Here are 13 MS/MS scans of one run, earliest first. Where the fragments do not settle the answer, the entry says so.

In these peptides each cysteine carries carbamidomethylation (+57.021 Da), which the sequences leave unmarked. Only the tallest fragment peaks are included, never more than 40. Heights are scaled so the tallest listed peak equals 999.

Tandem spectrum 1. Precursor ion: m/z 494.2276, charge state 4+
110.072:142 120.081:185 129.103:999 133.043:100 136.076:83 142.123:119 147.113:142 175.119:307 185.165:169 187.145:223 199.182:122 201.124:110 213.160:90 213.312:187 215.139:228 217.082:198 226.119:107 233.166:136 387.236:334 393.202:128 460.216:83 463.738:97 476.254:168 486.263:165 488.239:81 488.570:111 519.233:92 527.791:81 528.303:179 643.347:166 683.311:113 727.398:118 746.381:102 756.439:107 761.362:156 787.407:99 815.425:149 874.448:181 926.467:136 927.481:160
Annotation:
imm C(cam) 133.043
imm Y 136.076
y1 175.119
b2-H2O 226.119
b8^2 460.216
y9-H2O^2 519.233
y6 683.311
Candidate peptides:
1. KDTVECSVEDKGNSSYR	0.60

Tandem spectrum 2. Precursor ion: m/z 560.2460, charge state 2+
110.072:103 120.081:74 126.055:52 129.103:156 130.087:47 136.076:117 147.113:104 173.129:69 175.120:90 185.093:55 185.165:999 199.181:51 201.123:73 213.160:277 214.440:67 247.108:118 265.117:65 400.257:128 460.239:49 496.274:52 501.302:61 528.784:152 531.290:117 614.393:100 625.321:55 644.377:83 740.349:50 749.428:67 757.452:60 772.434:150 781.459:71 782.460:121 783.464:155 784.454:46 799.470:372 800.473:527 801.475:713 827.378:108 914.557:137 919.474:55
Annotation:
imm F 120.081
y1-H2O 129.103
y1-NH3 130.087
imm Y 136.076
y1 147.113
a2 265.117
y4 496.274
y5 625.321
y6 740.349
y7 827.378
Candidate peptides:
1. EYSDETFTK	0.90
Matched intensity: 14% | Backbone bonds with an ion: 5 of 8 | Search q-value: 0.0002 | Source protein: ferroxidase (hephl1a, X1WD76)

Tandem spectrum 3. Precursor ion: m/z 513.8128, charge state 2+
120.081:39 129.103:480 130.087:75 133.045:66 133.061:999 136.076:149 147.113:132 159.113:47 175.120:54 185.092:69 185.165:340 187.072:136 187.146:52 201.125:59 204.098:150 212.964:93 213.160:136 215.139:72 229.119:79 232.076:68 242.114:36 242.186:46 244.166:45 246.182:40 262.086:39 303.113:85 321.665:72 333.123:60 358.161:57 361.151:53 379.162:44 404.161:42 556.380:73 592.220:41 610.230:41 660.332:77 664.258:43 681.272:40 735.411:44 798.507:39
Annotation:
y1-H2O 129.103
y1-NH3 130.087
y1 147.113
a2 201.125
b2 229.119
y2 244.166
b3 358.161
y5 556.380
y7 798.507
Candidate peptides:
1. LDEIALKPK	0.90
Matched intensity: 24% | Backbone bonds with an ion: 5 of 8 | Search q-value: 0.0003 | Source protein: Fibronectin type-III domain-containing protein (LOC110437898, A0AB32TFN5)

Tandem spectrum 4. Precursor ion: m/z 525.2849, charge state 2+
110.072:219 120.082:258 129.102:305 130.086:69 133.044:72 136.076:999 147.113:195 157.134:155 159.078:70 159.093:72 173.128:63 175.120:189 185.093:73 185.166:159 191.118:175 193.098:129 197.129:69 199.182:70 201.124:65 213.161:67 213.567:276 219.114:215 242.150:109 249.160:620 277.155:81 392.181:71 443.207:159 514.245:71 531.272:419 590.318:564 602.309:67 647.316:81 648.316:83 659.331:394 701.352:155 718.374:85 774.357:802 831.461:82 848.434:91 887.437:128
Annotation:
imm F 120.082
y1-H2O 129.102
y1-NH3 130.086
y1 147.113
a2 191.118
y2-NH3 201.124
b2 219.114
b6-NH3 701.352
b6 718.374
y7 831.461
Candidate peptides:
1. AFLEEKNAK	0.90
Matched intensity: 20% | Backbone bonds with an ion: 3 of 8 | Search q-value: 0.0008 | Source protein: Dedicator of cytokinesis protein 10 isoform X1 (dock10, A0AB40ECN0)
Likely interfering peptide: YLDGAPVCR/2 at m/z 525.76, with y1 175.120, b2 277.155, b3 392.181, y4 531.272, y5 602.309, y6 659.331, y7 774.357, y8 887.437

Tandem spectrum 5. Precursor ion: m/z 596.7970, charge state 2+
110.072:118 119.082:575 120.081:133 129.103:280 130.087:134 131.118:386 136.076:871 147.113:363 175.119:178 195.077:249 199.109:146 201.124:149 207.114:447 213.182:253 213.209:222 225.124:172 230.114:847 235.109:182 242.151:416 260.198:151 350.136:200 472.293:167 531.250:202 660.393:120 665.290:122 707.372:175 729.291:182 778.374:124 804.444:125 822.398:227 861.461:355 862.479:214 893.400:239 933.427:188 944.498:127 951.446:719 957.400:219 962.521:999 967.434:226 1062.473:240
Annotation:
imm F 120.081
y1-H2O 129.103
y1-NH3 130.087
y1 147.113
b2-NH3 225.124
b2 242.151
y9-H2O^2 531.250
y6 707.372
y7 822.398
y8-H2O 933.427
y8 951.446
y9-NH3 1062.473
Candidate peptides:
1. LQEDGEQFVK	0.90
Matched intensity: 28% | Backbone bonds with an ion: 4 of 9 | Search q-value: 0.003 | Source protein: Sterol carrier protein 2b (scp2b, Q5XJS3)

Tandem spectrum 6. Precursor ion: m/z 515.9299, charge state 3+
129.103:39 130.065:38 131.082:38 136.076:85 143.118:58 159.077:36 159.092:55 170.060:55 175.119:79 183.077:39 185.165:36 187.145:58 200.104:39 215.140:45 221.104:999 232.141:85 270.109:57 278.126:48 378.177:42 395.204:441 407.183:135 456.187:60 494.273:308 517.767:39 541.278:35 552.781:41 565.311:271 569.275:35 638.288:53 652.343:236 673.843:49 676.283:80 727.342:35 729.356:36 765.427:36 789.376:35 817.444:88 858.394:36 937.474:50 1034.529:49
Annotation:
y1-H2O 129.103
b2-NH3 183.077
b2 200.104
y9^2 552.781
y11^2 673.843
y12-NH3^2 729.356
Candidate peptides:
1. AQEIEDDLRESLK	0.60

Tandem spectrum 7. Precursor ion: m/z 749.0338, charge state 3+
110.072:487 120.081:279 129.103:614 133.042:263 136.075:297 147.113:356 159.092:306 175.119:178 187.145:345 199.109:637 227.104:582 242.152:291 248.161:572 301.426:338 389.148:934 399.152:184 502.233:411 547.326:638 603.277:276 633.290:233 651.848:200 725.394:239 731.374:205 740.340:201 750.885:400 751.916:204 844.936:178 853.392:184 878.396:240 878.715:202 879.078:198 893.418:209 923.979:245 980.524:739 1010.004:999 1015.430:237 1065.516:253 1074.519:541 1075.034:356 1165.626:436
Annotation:
imm H 110.072
imm F 120.081
y1-H2O 129.103
y1 147.113
a2 199.109
b2 227.104
int(AIG) 242.152
b4 399.152
b13^2 633.290
y12^2 651.848
y6 725.394
y14^2 751.916
y16^2 844.936
y18^2 923.979
y9 980.524
y20^2 1010.004
y21-H2O^2 1065.516
y21^2 1074.519
y11 1165.626
Candidate peptides:
1. PEGDSAGESIHGKPSAIGNFFK	0.90
Matched intensity: 52% | Backbone bonds with an ion: 10 of 21 | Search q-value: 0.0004 | Source protein: Protein RER1 (rer1, Q6PE45)

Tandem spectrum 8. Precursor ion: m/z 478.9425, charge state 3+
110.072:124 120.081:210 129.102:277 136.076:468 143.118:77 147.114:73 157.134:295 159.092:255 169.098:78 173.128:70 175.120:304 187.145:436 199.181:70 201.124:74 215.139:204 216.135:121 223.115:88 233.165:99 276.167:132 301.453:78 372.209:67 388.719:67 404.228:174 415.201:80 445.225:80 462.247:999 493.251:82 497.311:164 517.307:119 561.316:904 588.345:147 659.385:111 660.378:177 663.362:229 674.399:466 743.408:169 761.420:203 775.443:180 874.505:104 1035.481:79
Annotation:
imm Y 136.076
imm W 159.092
int(PA) 169.098
y1 175.120
int(TL-CO) 187.145
int(TL) 215.139
b2 216.135
y3-NH3^2 223.115
y2 276.167
b7-H2O^2 372.209
y3-NH3 445.225
y3 462.247
b5 497.311
y4 561.316
b6 660.378
y5 674.399
b7-H2O 743.408
b7 761.420
y6 775.443
b8 874.505
Candidate peptides:
1. SKLPAYTLVWTR	0.99
Matched intensity: 69% | Backbone bonds with an ion: 8 of 11 | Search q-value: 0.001 | Source protein: Basement membrane-specific heparan sulfate proteoglycan core protein isoform X1 (hspg2, A0A8M9PWV8)

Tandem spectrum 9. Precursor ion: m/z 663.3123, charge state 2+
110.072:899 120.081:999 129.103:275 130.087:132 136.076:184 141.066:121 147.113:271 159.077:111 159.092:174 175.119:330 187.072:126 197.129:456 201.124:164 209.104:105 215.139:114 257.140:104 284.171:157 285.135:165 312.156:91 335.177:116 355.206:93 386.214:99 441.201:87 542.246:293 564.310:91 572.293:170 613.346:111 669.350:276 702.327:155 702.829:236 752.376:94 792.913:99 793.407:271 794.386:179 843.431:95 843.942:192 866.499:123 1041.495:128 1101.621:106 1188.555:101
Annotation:
imm H 110.072
imm F 120.081
y1-H2O 129.103
y1-NH3 130.087
y1 147.113
a2 257.140
b2 285.135
y8 1041.495
y9 1188.555
Candidate peptides:
1. HFDFDLEQFK	0.90
Matched intensity: 38% | Backbone bonds with an ion: 3 of 9 | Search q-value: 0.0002 | Source protein: Nipped-B-like protein A (nipbla, F5HSE3)

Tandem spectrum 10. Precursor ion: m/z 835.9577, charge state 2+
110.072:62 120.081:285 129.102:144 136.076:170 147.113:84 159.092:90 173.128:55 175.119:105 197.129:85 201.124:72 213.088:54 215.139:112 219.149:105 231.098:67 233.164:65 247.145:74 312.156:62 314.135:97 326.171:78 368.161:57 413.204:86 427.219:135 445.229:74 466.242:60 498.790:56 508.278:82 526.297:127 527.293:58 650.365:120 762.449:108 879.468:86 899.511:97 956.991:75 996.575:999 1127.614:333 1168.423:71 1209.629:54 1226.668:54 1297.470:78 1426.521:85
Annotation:
y1-H2O 129.102
y1 147.113
int(TV-CO) 173.128
b2-H2O 197.129
int(TV) 201.124
int(PD) 213.088
b2 215.139
int(TE) 231.098
b3-H2O 326.171
b4-H2O 427.219
b4 445.229
y9^2 498.790
y8 899.511
y9 996.575
y10 1127.614
Candidate peptides:
1. LTETVMPPDLVQSLK	0.90
Matched intensity: 51% | Backbone bonds with an ion: 6 of 14 | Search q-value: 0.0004 | Source protein: Peroxisomal multifunctional enzyme type 2 (hsd17b4, Q8AYH1)

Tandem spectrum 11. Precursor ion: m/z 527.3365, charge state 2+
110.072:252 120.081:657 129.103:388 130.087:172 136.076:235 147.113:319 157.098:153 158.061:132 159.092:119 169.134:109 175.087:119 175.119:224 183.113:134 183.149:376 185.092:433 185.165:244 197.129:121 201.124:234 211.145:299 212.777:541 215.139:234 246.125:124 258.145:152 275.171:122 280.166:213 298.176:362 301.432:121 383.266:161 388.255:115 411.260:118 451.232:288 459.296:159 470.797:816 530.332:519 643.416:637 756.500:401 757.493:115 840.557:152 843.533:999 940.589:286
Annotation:
y1-H2O 129.103
y1-NH3 130.087
y1 147.113
int(PS-CO) 157.098
int(SI-H2O) 183.113
a2 183.149
int(PS) 185.092
int(SI) 201.124
b2 211.145
y2-NH3 258.145
y2 275.171
b3-H2O 280.166
b3 298.176
a4 383.266
y3 388.255
b4 411.260
y4 459.296
y9^2 470.797
y5 530.332
y6 643.416
y7 756.500
y8 843.533
y9 940.589
Candidate peptides:
1. LPSILAALQK	0.99
Matched intensity: 67% | Backbone bonds with an ion: 9 of 9 | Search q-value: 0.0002 | Source protein: Apolipoprotein B-100 (apoba, A0A8N7T7N7)

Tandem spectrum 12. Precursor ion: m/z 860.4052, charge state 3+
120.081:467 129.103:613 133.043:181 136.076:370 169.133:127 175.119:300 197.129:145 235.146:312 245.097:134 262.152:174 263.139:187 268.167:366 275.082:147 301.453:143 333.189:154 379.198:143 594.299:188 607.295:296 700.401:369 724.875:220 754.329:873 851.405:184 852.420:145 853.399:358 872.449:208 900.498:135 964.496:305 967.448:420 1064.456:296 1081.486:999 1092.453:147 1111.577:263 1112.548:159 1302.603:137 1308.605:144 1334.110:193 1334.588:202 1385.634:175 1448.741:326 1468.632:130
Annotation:
imm F 120.081
imm C(cam) 133.043
y1 175.119
int(PM(ox)) 245.097
y2 262.152
int(CN) 275.082
y3 333.189
y5 594.299
b5 607.295
y6 754.329
b7 851.405
y7 853.399
b8-CH4SO 900.498
b8 964.496
y8 967.448
y9-NH3 1064.456
y9 1081.486
b9 1111.577
y11 1308.605
b11 1385.634
y12 1468.632
Candidate peptides:
1. KFSPM(ox)PFLFCNINNVCNFASR	0.99
Matched intensity: 58% | Backbone bonds with an ion: 14 of 20 | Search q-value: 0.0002 | Source protein: Collagen alpha-1(IV) chain (col4a1, A0A8N7UT91)

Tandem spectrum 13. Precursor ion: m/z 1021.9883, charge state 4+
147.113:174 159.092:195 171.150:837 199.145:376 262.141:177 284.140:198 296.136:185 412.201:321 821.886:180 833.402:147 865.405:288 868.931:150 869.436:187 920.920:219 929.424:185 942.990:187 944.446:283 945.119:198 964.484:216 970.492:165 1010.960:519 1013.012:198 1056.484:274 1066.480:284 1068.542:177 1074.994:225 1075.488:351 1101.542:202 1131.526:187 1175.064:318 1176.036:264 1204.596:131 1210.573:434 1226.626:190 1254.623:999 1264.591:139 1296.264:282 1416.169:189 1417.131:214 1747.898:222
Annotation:
y1 147.113
imm W 159.092
a2 171.150
b2 199.145
y2 262.141
int(WP) 284.140
int(PWQ) 412.201
y15^2 821.886
b15^2 833.402
y16^2 865.405
b16^2 868.931
b16^2 iso1 869.436
y17-NH3^2 920.920
y17^2 929.424
y25^3 944.446
y9 964.484
y18^2 1010.960
y19-NH3^2 1066.480
b11 1068.542
y19^2 1074.994
y19^2 iso1 1075.488
y10 1101.542
y20^2 1131.526
y21^2 1175.064
y22^2 1210.573
a12 1226.626
b12 1254.623
y11 1264.591
y35^3 1296.264
y25^2 1416.169
Candidate peptides:
1. VVGGSDVRPNSWPWQASLQYQSGSSFYHTCGGTLIDK	0.90
Matched intensity: 81% | Backbone bonds with an ion: 16 of 36 | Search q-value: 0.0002 | Source protein: pancreatic elastase II (ela2, F1Q5I4)

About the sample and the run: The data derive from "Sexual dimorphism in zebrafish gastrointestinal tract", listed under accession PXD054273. Species: Danio rerio. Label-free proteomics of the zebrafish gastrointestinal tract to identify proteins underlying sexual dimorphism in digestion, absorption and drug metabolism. GI tract homogenized in 1% SDS with sonication; proteins run ~2 cm into 12% SDS-PAGE, in-gel reduction, alkylation and trypsin digestion; peptides extracted with formic acid/acetonitrile; label-free LC-MS/MS on Q Exactive HF. The sample: material: gastrointestinal tract. Peptides were produced with trypsin as the protease. Fragmentation: HCD; instrument: Q Exactive HF.